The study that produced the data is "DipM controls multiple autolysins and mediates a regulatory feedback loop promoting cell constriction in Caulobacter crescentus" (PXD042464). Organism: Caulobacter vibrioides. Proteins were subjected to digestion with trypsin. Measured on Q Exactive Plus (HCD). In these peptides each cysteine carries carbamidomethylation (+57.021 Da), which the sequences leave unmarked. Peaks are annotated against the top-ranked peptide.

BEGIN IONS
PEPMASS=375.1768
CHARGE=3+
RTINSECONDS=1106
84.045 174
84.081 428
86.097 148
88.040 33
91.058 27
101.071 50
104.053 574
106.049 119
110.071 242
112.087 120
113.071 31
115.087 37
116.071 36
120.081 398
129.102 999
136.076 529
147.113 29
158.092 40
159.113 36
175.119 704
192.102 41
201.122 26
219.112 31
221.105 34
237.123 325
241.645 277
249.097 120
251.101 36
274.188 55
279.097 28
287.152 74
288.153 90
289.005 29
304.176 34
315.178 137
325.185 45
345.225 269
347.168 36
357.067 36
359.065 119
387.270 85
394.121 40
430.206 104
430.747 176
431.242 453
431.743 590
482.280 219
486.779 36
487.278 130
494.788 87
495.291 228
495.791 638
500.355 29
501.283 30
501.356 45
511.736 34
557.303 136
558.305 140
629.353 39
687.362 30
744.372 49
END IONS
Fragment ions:
88.040 imm(D)
110.071 imm(H)
112.087 imm(R-NH3)
120.081 imm(F)
136.076 imm(Y)
158.092 y1-NH3
175.119 y1
237.123 a2
241.645 y4(2+)
274.188 y2
315.178 y5(2+)
345.225 y3
394.121 internal YDD
430.206 y7(2+)
482.280 y4
511.736 y8(2+)
629.353 y5
744.372 y6
Putative peptide: TYDDFHAVR, confident
Precursor error: -0.8 ppm; Backbone bonds with an ion: 8 of 8; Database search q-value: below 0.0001; Source protein: ABC transporter ATP-binding protein (CCNA_03408, A0A0H3CC83); Position in protein: 13-21; Organism: Caulobacter vibrioides; Precursor neutral mass: 1122.509 Da; Order taken from the database: none